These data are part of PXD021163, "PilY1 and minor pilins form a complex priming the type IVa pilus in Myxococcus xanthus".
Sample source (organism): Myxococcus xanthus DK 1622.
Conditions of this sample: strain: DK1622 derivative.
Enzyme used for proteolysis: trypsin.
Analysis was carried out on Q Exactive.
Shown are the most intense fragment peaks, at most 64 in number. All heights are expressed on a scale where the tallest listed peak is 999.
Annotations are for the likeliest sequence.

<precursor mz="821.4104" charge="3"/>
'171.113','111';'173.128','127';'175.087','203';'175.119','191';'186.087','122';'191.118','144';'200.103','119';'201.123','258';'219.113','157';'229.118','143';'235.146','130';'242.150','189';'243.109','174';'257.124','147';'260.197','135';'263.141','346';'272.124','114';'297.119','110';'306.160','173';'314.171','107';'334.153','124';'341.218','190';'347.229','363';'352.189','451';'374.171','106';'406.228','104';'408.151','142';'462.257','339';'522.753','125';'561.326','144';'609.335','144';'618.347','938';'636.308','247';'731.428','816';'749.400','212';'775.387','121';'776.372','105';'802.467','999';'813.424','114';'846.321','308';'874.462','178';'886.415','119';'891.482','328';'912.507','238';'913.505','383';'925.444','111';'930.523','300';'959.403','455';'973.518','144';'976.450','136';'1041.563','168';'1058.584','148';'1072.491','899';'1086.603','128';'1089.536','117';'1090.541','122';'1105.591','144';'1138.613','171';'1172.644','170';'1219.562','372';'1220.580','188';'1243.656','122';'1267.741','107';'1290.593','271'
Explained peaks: 802.467 y8, 618.347 y6, 1072.491 b8, 731.428 y7, 959.403 b7, 913.505 y9-NH3, 1219.562 b9, 347.229 y3, 462.257 y4, 846.321 b6, 930.523 y9, 1290.593 b10, 201.123 int SL, 912.507 y9-H2O, 341.218 int ALGV, 242.150 int ALG, 243.109 int NQ, 306.160 a2, 1041.563 y10-NH3, 219.113 int FA, 1058.584 y10, 257.124 int QQ, 191.118 int FA-CO, 561.326 y5, 229.118 int DL, 260.197 y2, 173.128 int SL-CO, 334.153 b2, 186.087 int AN, 1243.656 y12, 200.103 int QA, 272.124 int GVD, 171.113 int LG
Putative peptide: FWEMHDLLFANQQALGVDSLK
Estimated probability: 99%
Mods: none
Chemical formula: C113H168N28O32S
Calculated mass: 2461.2100 Da
Precursor error: -0.3 ppm
Bond coverage: 15 of 20
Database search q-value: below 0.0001
Taxon: Myxococcus xanthus